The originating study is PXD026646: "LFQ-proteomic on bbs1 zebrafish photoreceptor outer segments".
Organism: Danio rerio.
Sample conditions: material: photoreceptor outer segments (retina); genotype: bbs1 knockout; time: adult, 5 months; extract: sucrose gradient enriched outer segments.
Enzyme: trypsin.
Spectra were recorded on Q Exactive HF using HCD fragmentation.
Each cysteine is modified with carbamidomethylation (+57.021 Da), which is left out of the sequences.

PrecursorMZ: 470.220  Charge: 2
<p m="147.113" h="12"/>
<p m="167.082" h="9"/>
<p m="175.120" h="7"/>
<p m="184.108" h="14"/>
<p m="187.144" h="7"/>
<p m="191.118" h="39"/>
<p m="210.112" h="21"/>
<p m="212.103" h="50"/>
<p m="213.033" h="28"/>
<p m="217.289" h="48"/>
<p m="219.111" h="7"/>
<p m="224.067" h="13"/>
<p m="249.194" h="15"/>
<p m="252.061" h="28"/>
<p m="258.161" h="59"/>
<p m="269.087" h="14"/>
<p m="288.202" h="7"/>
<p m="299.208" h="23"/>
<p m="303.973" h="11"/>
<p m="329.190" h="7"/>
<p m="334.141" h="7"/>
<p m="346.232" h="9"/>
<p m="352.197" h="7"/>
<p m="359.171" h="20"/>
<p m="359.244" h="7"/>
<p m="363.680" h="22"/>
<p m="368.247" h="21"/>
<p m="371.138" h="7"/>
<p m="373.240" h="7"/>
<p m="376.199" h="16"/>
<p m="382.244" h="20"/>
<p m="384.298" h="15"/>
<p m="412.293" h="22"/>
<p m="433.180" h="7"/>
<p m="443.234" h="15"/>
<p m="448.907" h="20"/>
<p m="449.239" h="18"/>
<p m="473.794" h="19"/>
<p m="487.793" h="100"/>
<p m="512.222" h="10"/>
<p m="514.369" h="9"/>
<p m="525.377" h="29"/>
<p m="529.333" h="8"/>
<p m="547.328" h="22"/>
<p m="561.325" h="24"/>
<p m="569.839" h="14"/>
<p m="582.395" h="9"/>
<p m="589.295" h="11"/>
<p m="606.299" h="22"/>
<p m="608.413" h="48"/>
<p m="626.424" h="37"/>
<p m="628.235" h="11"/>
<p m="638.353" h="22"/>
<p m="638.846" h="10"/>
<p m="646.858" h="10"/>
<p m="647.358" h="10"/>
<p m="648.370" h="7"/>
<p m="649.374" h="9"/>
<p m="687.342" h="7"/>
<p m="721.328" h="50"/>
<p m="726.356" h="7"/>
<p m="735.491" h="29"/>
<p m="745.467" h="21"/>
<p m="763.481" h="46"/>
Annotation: 175.120 (y1), 191.118 (a2), 219.111 (b2), 329.190 (y3), 334.141 (b3), 443.234 (y4), 606.299 (y5), 721.328 (y6)
Sequence: AFDYNGPR, probability 0.90
Calculated monoisotopic mass: 938.4246 Da
Intensity explained: 12%
Cleavages seen: 5 of 7
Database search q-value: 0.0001
From protein: Protein disulfide-isomerase A4 (pdia4, Q1ECX9)
Residues: 260-267
Protein's organism: Danio rerio
Neutral mass: 938.425 Da